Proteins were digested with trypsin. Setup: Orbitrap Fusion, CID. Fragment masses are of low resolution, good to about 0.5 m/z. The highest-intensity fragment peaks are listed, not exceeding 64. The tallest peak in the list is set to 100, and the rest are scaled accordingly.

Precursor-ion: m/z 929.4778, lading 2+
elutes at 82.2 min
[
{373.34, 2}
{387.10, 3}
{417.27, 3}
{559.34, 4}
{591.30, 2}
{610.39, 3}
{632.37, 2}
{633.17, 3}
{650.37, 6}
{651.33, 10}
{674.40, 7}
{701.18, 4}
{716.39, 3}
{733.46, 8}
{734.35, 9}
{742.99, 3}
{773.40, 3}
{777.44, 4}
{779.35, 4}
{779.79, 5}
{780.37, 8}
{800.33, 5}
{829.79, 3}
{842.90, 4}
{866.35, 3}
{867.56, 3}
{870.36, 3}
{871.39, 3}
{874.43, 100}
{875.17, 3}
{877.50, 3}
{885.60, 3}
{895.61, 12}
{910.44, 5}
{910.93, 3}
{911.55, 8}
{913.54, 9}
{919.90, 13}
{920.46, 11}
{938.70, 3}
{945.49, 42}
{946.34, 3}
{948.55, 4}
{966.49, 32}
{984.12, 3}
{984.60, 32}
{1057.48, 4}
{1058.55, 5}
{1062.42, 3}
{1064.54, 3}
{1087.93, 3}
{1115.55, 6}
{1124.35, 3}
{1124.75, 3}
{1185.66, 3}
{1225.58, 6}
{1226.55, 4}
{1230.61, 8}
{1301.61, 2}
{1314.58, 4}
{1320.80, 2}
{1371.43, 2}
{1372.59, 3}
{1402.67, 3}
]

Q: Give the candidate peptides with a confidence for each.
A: VTLAATADGLAPGSEDTLR - 99%

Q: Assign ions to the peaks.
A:
y7: 777.44
y8: 874.43
y9: 945.49
y10: 1058.55
y11: 1115.55
y12: 1230.61
y13: 1301.61
y13++: 651.33
y14: 1402.67
b9: 800.33
b10: 913.54
b11: 984.60
b14: 1225.58
b7-H2O: 610.39
b10-H2O: 895.61
b11-H2O: 966.49
precursor-H2O++: 920.46
y9 iso1: 946.34
b14 iso1: 1226.55

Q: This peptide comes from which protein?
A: 3-deoxy-7-phosphoheptulonate synthase (AB1Y20_003649, A0AB34J583), residues 287 to 305.